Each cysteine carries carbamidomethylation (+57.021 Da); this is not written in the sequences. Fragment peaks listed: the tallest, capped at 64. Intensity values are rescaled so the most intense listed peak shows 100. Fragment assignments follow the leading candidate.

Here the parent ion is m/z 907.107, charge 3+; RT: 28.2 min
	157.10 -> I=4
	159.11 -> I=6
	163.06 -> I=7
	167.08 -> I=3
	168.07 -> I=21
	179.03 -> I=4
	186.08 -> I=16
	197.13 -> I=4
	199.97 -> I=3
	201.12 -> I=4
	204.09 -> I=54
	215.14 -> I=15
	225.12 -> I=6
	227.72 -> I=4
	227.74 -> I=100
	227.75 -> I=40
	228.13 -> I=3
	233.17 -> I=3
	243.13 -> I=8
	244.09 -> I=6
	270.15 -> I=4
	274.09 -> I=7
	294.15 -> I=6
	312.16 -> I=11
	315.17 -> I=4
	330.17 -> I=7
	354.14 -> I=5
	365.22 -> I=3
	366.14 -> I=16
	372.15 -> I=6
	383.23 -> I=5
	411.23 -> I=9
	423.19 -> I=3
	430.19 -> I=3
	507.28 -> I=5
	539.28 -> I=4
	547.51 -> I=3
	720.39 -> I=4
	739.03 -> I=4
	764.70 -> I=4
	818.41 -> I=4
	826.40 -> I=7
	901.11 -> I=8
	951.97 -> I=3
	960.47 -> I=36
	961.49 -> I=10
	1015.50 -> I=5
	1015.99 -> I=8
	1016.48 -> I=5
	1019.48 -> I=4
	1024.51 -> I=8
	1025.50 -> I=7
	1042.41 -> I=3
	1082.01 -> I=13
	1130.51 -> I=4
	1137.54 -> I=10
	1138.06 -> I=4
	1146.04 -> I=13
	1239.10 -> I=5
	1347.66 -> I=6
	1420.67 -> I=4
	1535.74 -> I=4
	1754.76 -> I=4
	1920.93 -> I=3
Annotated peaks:
507.28 → y5
818.41 → y8 +SSH
1019.48 → y10 +NS
1347.66 → y13 +SLQ
1535.74 → y15 +ST
960.47 → y19^2
1024.51 → y20^2 +Q
1082.01 → y21^2 +D
1146.04 → y22^2 +Q
1239.10 → y24^2 +SV
826.40 → y24^3
243.13 → b2 +EL
330.17 → b3 +S
201.12 → y2-17
1130.51 → y11-17
951.97 → y19-17^2
1015.50 → y20-18^2
1015.99 → y20-17^2
1137.54 → y22-17^2
225.12 → b2-18
312.16 → b3-18
411.23 → b4-18
539.28 → b5-18
215.14 → a2
901.11 → prec-18^3
315.17 → int(SVQ)
372.15 → int(QDQ)
430.19 → int(SVQD)
Sequence: ELSVQDQPSLSSTSLQNSSSHTTSAK - very likely
Mods: none; Elemental formula: C110H183N33O47; Theoretical neutral mass: 2718.2944 Da; Intensity explained: 37%; Cleavages seen: 11 of 25; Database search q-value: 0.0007; Precursor neutral mass: 2718.299 Da; Order taken from the database: E1-L2, P8-S11, S12-T13, S14-Q16, N17-S18, S19-H21, T22-K26

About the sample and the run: Proteins were digested with trypsin. Tandem mass spectra were obtained by HCD.